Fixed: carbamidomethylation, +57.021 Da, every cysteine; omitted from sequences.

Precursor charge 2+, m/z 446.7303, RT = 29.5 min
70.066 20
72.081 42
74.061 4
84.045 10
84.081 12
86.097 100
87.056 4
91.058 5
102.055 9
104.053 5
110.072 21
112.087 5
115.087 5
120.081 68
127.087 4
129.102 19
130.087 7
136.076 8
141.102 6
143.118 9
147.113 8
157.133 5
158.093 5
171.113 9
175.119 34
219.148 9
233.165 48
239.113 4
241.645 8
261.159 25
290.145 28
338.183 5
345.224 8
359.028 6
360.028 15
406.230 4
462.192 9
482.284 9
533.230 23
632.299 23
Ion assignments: 175.119 y1 +R, 290.145 y2 +D, 462.192 y4 +GD, 533.230 y5 +A, 632.299 y6 +V, 261.159 b2 +LF, 158.093 y1-NH3, 233.165 a2, 143.118 VA-CO internal, 171.113 VA internal, 72.081 imm. V, 86.097 imm. L/I, 112.087 imm. R-NH3, 120.081 imm. F
Possible sequences:
  LFVAGDDR (confidence 0.99)
Modified residues: none; Theoretical neutral mass: 891.4450 Da; Mass error: +1.1 ppm; Bond coverage: 5 of 7; Precursor neutral mass: 891.446 Da; Residues the ladder does not order: L1-F2, G5-D6

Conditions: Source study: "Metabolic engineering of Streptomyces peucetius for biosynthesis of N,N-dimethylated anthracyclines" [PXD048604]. In terms of species, the sample is from Streptomyces peucetius subsp. caesius. Proteins were proteolysed with trypsin. Mass spectrometer: Q Exactive HF. Fragmentation method: HCD.